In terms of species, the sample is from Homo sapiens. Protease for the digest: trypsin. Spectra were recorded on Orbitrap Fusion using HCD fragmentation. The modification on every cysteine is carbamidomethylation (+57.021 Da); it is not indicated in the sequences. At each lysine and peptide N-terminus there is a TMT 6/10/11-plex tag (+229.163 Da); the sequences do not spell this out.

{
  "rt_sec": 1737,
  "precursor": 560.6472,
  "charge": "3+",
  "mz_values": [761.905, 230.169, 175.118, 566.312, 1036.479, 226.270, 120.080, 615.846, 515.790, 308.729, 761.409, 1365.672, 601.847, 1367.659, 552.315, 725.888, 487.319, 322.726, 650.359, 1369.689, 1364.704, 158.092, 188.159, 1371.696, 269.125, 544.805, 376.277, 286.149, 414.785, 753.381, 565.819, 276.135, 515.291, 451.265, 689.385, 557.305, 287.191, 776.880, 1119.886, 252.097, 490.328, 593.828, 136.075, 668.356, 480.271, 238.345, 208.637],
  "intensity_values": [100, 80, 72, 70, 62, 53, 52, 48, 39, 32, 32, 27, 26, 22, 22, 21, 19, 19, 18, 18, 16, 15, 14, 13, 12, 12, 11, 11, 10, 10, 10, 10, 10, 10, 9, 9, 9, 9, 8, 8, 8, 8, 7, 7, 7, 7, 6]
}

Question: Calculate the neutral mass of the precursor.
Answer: 1678.920 Da, the result of (m/z minus 1.00728) times 3.

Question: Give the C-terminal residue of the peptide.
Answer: R = arginine.

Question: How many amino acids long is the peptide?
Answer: Residues: 10.

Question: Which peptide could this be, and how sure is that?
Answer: GKPCETVFQR, secure, 99%

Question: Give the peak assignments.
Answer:
| m/z | ion |
|---|---|
| 120.080 | Imm-F |
| 158.092 | y1-NH3 |
| 175.118 | y1 |
| 230.169 | tag ion |
| 276.135 | FQ internal |
| 286.149 | y2-NH3 |
| 287.191 | b1 |
| 322.726 | b2++ |
| 451.265 | b4++ |
| 515.790 | b5++ |
| 557.305 | b6-H2O++ |
| 566.312 | b6++ |
| 615.846 | b7++ |
| 650.359 | y5 |
| 689.385 | b8++ |
| 1036.479 | y8 |

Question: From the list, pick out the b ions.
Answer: b1, b2, b4, b5, b6, b7 and b8.